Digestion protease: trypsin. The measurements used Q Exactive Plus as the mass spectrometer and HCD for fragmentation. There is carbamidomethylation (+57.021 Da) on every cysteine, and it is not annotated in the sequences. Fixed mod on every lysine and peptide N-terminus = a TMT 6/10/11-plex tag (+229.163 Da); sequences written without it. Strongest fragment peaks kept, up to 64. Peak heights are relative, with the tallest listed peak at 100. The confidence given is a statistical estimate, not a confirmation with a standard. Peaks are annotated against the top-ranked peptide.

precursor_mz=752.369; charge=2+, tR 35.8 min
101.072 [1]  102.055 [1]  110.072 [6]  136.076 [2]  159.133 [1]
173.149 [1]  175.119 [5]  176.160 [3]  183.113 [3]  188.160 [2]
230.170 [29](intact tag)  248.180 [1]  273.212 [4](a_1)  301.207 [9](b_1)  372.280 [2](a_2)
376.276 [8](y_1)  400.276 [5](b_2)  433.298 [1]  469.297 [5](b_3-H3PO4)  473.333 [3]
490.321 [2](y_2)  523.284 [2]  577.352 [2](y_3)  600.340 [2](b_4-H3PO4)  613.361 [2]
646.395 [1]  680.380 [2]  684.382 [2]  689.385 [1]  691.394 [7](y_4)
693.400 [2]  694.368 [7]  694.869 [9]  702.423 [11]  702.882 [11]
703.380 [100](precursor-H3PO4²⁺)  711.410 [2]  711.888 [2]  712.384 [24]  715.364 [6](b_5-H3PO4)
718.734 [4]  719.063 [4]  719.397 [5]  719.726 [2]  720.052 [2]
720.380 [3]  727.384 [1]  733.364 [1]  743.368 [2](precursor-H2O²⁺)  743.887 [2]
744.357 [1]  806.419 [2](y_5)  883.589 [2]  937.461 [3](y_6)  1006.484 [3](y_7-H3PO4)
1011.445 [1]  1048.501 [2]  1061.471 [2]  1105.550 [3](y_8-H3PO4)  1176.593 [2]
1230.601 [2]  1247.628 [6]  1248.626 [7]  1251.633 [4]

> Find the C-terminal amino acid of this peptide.
Lysine [K].

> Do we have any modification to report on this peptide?
Yes; phosphorylation on S3.

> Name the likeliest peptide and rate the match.
AVS(+79.97)MDNSNK, probability 99%